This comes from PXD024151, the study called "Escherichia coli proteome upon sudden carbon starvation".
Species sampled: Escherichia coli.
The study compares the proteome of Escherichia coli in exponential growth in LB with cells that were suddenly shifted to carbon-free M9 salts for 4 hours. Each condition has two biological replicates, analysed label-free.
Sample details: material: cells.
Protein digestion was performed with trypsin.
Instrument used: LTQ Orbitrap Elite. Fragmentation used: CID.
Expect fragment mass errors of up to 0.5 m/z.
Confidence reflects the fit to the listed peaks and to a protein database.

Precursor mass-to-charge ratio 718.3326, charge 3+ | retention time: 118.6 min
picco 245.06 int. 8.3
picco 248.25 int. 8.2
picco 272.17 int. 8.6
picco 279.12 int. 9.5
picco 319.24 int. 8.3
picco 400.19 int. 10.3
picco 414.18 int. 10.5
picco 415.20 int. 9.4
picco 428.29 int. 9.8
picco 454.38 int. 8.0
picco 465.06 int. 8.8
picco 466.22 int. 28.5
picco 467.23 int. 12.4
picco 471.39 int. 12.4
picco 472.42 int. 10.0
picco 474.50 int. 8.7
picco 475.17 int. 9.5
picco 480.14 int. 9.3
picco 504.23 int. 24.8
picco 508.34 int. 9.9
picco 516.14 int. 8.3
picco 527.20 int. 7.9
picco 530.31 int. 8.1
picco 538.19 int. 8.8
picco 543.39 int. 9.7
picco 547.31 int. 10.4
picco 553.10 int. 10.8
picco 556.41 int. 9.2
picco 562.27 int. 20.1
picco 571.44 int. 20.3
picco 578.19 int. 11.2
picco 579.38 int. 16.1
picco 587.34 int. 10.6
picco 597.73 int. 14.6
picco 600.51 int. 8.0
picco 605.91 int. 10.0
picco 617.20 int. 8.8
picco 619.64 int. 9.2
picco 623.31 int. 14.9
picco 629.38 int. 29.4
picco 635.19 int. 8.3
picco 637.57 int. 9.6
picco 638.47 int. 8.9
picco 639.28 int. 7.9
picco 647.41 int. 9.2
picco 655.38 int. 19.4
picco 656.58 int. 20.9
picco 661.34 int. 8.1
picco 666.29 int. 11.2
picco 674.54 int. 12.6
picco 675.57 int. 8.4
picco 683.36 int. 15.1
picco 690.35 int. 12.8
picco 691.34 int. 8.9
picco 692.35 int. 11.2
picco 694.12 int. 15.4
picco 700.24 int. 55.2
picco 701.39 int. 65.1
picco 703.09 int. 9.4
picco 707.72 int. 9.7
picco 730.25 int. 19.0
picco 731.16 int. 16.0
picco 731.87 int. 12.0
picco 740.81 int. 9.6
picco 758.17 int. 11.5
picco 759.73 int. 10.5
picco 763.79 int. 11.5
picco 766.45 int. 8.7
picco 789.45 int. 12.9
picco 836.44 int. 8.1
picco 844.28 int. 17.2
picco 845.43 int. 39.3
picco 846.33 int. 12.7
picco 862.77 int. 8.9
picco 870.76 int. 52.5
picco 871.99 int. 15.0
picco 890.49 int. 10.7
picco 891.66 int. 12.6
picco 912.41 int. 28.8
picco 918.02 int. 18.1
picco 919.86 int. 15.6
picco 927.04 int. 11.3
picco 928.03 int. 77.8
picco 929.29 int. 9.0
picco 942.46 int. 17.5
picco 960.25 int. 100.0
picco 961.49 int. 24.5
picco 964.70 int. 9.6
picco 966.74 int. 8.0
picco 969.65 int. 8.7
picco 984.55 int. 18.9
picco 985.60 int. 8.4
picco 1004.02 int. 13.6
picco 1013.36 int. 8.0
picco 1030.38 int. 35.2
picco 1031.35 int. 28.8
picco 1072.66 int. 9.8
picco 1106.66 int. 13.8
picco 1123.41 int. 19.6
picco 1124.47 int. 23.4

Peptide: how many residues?
Residue count: 18.

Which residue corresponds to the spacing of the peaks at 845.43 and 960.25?
Measured gap 114.82 versus residue mass 115.03: a match to aspartate (D).

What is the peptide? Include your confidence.
DEMKLINDAYDSEYFATK (0.99)

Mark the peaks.
b2 at 245.06, y2 at 248.25, y3 at 319.24, y4 at 466.22, y4 13C at 467.23, b4 at 504.23, y9++ at 562.27, y10++ or b10++ at 597.73, b5 at 617.20, y5 at 629.38, b6 at 730.25, y6 at 758.17, b7 or b14++ at 844.28, y7 at 845.43, y7 13C at 846.33, b15++ at 918.02, y8 at 960.25, b17++ at 1004.02, b9 at 1030.38, b9 13C at 1031.35, y9 at 1123.41

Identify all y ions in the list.
y2, y3, y4, y5, y6, y7, y8 and y9.

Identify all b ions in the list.
b2, b4, b5, b6, b9, b15 and b17.

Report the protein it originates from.
Glycerol kinase (glpK, P0A6F4), residues 319 to 336.

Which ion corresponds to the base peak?
At m/z 960.25 the ion is y8, which denotes the last 8 residues (DSEYFATK), charge 1+.